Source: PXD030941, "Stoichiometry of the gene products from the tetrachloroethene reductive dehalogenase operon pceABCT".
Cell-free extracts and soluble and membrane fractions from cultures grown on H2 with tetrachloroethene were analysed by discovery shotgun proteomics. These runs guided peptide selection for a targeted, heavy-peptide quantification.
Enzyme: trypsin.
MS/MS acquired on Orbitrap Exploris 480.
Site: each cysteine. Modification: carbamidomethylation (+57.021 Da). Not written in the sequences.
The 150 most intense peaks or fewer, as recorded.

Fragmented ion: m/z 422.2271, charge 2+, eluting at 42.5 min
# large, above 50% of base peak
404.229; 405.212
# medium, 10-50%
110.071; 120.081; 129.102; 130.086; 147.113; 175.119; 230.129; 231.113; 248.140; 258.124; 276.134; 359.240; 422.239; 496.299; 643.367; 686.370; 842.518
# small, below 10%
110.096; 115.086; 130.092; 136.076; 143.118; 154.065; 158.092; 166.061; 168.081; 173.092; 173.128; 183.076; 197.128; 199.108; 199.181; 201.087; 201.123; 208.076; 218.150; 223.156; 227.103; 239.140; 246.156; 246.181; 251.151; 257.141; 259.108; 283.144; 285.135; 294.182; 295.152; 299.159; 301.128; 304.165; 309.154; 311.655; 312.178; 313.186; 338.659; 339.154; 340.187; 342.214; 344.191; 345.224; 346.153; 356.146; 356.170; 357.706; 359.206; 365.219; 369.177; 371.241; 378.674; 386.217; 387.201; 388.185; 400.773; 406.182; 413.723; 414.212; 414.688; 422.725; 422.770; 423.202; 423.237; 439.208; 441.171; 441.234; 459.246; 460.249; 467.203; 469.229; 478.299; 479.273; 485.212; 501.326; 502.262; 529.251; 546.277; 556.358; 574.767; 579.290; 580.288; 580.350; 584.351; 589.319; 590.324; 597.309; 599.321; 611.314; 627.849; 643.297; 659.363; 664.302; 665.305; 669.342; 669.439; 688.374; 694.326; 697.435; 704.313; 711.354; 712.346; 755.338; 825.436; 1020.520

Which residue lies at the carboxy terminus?
That is arginine (R).

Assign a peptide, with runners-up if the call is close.
EAFHIAR (confidence 99%)

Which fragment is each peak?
[(110.071, "immonium H"), (120.081, "immonium F"), (158.092, "y1-NH3"), (173.092, "a2"), (175.119, "y1"), (183.076, "b2-H2O"), (201.087, "b2"), (246.156, "y2"), (342.214, "y3-NH3"), (356.170, "int(AFH)"), (357.706, "y6++"), (359.240, "y3"), (467.203, "b4-H2O"), (479.273, "y4-NH3"), (485.212, "b4"), (496.299, "y4"), (643.367, "y5"), (669.342, "b6")]

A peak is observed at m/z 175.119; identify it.
The annotation at m/z 175.119 is y1, which stands for the last residue (R), charge 1+.

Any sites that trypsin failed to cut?
No.